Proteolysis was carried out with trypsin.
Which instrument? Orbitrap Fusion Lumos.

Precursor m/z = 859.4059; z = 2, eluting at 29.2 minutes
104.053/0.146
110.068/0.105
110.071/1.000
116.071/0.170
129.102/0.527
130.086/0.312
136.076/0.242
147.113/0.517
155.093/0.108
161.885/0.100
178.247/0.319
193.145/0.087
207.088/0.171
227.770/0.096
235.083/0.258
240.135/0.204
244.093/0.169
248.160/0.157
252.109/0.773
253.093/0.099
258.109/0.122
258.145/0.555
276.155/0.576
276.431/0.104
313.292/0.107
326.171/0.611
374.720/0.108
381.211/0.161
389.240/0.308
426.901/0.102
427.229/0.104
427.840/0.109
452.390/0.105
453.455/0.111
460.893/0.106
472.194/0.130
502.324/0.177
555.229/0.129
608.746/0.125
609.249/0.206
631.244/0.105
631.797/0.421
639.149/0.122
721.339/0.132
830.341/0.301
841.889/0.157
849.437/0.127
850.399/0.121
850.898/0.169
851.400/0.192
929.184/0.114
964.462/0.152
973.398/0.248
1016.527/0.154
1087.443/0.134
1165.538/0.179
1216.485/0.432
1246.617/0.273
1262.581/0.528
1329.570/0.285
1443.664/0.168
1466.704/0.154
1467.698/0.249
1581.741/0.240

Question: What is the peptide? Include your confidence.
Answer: HNGYTEGAE(+14.02)NELIEK
Confidence in the match: highly likely

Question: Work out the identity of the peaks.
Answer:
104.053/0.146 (?)
110.068/0.105 (?)
110.071/1.000 (immonium H)
116.071/0.170 (?)
129.102/0.527 (y1-18)
130.086/0.312 (y1-17)
136.076/0.242 (immonium Y)
147.113/0.517 (y1)
155.093/0.108 (?)
161.885/0.100 (?)
178.247/0.319 (?)
193.145/0.087 (?)
207.088/0.171 (?)
227.770/0.096 (?)
235.083/0.258 (b2-17)
240.135/0.204 (?)
244.093/0.169 (int(NE))
248.160/0.157 (?)
252.109/0.773 (b2)
253.093/0.099 (?)
258.109/0.122 (int(E(+14.02)N))
258.145/0.555 (y2-18)
276.155/0.576 (y2)
276.431/0.104 (?)
313.292/0.107 (?)
326.171/0.611 (?)
374.720/0.108 (?)
381.211/0.161 (?)
389.240/0.308 (y3)
426.901/0.102 (?)
427.229/0.104 (?)
427.840/0.109 (?)
452.390/0.105 (?)
453.455/0.111 (?)
460.893/0.106 (?)
472.194/0.130 (b4)
502.324/0.177 (y4)
555.229/0.129 (b5-18)
608.746/0.125 (b11(2+))
609.249/0.206 (?)
631.244/0.105 (?)
631.797/0.421 (?)
639.149/0.122 (?)
721.339/0.132 (?)
830.341/0.301 (b8)
841.889/0.157 (?)
849.437/0.127 (?)
850.399/0.121 (p-18(2+))
850.898/0.169 (p-17(2+))
851.400/0.192 (p-17(2+) isotope)
929.184/0.114 (?)
964.462/0.152 (?)
973.398/0.248 (b9)
1016.527/0.154 (y9)
1087.443/0.134 (b10)
1165.538/0.179 (?)
1216.485/0.432 (b11)
1246.617/0.273 (y11)
1262.581/0.528 (?)
1329.570/0.285 (b12)
1443.664/0.168 (?)
1466.704/0.154 (y13)
1467.698/0.249 (y13 isotope)
1581.741/0.240 (?)

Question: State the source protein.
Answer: TlpA family protein disulfide reductase (CTM46_02785, A0A1P8JI97), residues 142 to 156 (shared; other genes: 2).

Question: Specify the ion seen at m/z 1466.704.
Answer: m/z: 1466.704 | Ion: y13 | Description: the last 13 residues (GYTEGAENELIEK), charge 1+